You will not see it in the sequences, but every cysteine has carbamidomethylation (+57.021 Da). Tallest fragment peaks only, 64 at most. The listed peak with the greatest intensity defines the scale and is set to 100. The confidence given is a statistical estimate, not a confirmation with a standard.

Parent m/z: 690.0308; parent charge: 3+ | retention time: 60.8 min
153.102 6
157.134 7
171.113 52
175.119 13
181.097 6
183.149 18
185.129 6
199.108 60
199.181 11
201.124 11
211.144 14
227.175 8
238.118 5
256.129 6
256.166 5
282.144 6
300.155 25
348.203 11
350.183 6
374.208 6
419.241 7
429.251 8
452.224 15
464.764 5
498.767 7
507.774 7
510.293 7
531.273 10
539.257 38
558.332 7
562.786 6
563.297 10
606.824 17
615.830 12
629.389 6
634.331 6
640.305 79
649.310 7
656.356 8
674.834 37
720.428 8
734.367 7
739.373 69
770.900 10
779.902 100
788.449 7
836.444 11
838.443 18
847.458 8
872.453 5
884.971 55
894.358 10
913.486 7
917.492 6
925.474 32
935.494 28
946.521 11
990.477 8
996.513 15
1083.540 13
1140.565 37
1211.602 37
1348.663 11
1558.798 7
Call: TPTPIPLHAGSASVVTSGGYR, high, 99%
Molecular formula: C91H146N26O29; Error: -2.1 ppm; Intensity explained: 83%; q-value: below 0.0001
Labelled peaks: 171.11: a2; 175.12: y1; 181.10: b2-H2O; 183.15: internal-PI-CO; 199.11: b2; 201.12: internal-VT; 211.14: internal-PI; 282.14: b3-H2O; 300.16: b3; 348.20: internal-PLH; 419.24: internal-PLHA; 429.25: b8^2+; 452.22: y4; 464.76: b9^2+; 510.29: b5; 539.26: y5; 563.30: internal-PLHAGS; 606.82: b13-H2O^2+; 615.83: b13^2+; 640.31: y6; 656.36: b14-H2O^2+; 674.83: y14^2+; 720.43: b7; 739.37: y7; 770.90: y16-H2O^2+; 779.90: y16^2+; 836.44: y17^2+; 838.44: y8; 884.97: y18^2+; 925.47: y9; 935.49: y19^2+; 996.51: y10; 1083.54: y11; 1140.57: y12; 1211.60: y13; 1348.66: y14; 1558.80: y16

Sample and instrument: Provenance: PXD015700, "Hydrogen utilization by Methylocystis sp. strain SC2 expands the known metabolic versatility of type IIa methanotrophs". The analysed material came from Methylocystis hydrogenophila. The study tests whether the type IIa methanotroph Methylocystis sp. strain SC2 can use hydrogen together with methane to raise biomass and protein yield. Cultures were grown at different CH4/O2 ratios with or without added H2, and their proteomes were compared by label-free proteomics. Enzymatic digestion was performed using trypsin. MS used: Q Exactive.